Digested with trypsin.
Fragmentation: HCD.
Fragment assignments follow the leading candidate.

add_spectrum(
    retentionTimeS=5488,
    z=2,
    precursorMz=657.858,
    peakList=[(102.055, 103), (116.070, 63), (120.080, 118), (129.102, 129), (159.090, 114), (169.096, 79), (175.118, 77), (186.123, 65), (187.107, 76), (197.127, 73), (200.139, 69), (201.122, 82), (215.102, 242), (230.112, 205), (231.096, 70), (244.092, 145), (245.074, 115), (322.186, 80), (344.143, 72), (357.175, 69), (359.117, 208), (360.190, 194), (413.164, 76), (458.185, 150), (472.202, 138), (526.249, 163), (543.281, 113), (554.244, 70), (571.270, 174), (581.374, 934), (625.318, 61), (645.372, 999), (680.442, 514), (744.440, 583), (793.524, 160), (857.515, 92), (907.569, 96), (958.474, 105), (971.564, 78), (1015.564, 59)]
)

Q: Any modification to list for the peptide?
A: Yes, it has oxidation on M10.

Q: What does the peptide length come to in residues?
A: Residues: 11.

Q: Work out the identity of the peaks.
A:
- y1 +R, 175.12
- y5, 645.37
- y6 +V, 744.44
- y8 +NI, 971.56
- b2 +VD, 215.10
- b3 +E, 344.14
- b4 +N, 458.19
- b5 +I, 571.27
- y5-CH4SO, 581.37
- y6-CH4SO, 680.44
- y7-CH4SO, 793.52
- y8-CH4SO, 907.57
- b5-NH3, 554.24
- a2, 187.11
- internal-ENI, 357.18
- internal-DEN, 359.12
- internal-DENI, 472.20
- E immonium, 102.06

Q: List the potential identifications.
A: VDENIVPILM(ox)R
Estimated confidence: 0.99